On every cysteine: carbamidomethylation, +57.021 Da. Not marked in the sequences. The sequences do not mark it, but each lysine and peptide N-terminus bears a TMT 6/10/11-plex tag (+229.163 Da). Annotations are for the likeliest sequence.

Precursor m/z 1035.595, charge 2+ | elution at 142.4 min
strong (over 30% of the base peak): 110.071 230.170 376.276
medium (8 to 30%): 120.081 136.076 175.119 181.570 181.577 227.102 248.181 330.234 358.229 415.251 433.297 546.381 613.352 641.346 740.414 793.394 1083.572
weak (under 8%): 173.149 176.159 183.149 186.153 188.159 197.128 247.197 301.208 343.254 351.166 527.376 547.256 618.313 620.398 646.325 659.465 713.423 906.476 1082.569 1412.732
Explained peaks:
376.276  y1 +K
433.297  y2 +G
546.381  y3 +I
659.465  y4 +I
358.229  b1 +Q
415.251  b2 +G
641.346  b4 +PE
740.414  b5 +V
1082.569  b9
330.234  a1
613.352  a4
230.170  cleaved tag
Possible identities:
#1 QGPEVGLGDLSEIIGK, probability 99%
Mods: only the fixed ones | Calculated mass: 2069.1774 Da | Backbone bonds with an ion: 9 of 15 | Species: Mus musculus | Measured neutral mass: 2069.175 Da | Residues the ladder does not order: P3-E4, G6-D9, L10-E12

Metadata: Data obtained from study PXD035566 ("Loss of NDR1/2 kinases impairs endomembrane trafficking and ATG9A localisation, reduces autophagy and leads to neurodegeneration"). Source species: Mus musculus. Experimental condition: strain: C57BL/6J background; material: hippocampus; time: postnatal day 20; extract: total proteome (phospho-enrichment flow-through), high-pH reversed-phase fraction; tmt mix: 5 control and 5 Ndr1/2 double knockout hippocampi; fraction: high-pH fraction 4. Digest: trypsin. Instrument: Orbitrap Eclipse (fragmentation by HCD).